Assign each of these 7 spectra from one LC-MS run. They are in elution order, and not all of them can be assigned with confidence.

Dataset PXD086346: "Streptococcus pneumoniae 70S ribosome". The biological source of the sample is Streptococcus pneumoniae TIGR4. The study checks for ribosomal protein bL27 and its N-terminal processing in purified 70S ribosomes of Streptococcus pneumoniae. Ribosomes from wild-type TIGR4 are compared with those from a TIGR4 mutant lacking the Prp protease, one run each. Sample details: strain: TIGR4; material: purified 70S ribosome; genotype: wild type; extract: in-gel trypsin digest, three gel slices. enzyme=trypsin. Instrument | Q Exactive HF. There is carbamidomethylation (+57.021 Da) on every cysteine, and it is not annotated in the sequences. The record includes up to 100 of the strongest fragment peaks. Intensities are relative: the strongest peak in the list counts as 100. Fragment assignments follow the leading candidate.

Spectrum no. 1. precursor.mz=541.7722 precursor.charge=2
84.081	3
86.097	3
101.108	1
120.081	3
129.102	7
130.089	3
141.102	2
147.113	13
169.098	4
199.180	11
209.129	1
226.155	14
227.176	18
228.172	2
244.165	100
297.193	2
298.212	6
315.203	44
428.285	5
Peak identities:
y1	147.113
y1-H2O	129.102
y1-NH3	130.089
immonium K-NH3	84.081
immonium L/I	86.097
immonium K	101.108
immonium F	120.081
Peptide call: ETFTETNLK, probability 0.60 or something else, probability 0.40

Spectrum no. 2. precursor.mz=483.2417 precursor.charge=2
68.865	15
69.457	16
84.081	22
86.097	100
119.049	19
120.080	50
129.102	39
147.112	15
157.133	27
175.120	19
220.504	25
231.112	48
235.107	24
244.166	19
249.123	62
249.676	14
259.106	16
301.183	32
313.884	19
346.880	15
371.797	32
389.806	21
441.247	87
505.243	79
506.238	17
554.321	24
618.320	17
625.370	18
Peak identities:
y1	147.112
y2	244.166
y3	301.183
y5	505.243
y6	618.320
y1-H2O	129.102
y6-CH4SO	554.321
b2-H2O	259.106
a2	249.123
immonium K-NH3	84.081
immonium L/I	86.097
immonium F	120.080
Peptide call: EFAIGM[Oxidation]GPK, probability 0.99

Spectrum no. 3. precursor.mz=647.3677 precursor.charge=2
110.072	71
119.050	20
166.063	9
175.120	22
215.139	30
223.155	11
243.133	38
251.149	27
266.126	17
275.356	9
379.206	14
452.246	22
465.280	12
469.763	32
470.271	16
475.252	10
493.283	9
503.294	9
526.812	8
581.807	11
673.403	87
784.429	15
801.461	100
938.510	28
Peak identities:
y1	175.120
y4	503.294
y6	673.403
y7	801.461
y8	938.510
y8++	469.763
b2	243.133
b4	493.283
y7-NH3	784.429
a2	215.139
a4	465.280
internal-LH-CO	223.155
internal-LH	251.149
internal-HQ	266.126
immonium H	110.072
Peptide call: IELHQGLTQVR, probability 0.99

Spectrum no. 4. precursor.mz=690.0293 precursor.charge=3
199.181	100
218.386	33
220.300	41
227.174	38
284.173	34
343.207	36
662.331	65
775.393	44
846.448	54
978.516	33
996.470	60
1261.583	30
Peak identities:
y2	284.173
y6	662.331
y8	846.448
b2	227.174
b9	996.470
a2	199.181
Peptide call: IIESGTHEELLALGGTYHK, probability 0.90

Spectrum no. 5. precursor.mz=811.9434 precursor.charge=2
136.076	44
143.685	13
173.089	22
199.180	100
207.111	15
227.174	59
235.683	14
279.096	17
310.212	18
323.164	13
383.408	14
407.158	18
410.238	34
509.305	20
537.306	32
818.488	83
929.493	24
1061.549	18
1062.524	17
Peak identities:
y5	537.306
y8	818.488
y10	1061.549
b2	227.174
y9-NH3	929.493
b3-H2O	310.212
a2	199.180
internal-YD	279.096
internal-YDQ	407.158
internal-QPAL	410.238
internal-PALGAV	509.305
immonium Y	136.076
Peptide call: LITAYDQPALGAVYK, probability 0.90

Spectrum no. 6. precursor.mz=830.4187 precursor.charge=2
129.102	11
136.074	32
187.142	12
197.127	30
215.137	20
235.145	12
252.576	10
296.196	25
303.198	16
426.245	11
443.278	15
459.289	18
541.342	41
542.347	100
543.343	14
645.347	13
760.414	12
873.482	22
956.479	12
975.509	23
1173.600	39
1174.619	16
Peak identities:
y3	303.198
y5	459.289
y7	645.347
b2	215.137
y1-H2O	129.102
b2-H2O	197.127
b3-H2O	296.196
a2	187.142
immonium Y	136.074
Peptide call: LTVYYM[Oxidation]IDDAGVGVK, probability 0.90

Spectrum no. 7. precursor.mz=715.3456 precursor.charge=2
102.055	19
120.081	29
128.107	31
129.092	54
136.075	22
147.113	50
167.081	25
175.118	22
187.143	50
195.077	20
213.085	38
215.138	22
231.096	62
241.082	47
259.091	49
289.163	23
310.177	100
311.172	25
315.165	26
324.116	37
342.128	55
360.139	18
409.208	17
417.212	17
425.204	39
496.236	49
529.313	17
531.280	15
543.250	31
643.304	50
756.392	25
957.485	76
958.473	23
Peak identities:
y1	147.113
y2	310.177
y3	425.204
y4	496.236
y5	643.304
y6	756.392
y8	957.485
b2	259.091
b3	360.139
b2-H2O	241.082
b3-H2O	342.128
a1	102.055
a2	231.096
internal-TL-CO	187.143
internal-TL	215.138
internal-LSN	315.165
immonium F	120.081
immonium Y	136.075
Peptide call: EETLSNLFADYK, probability 0.99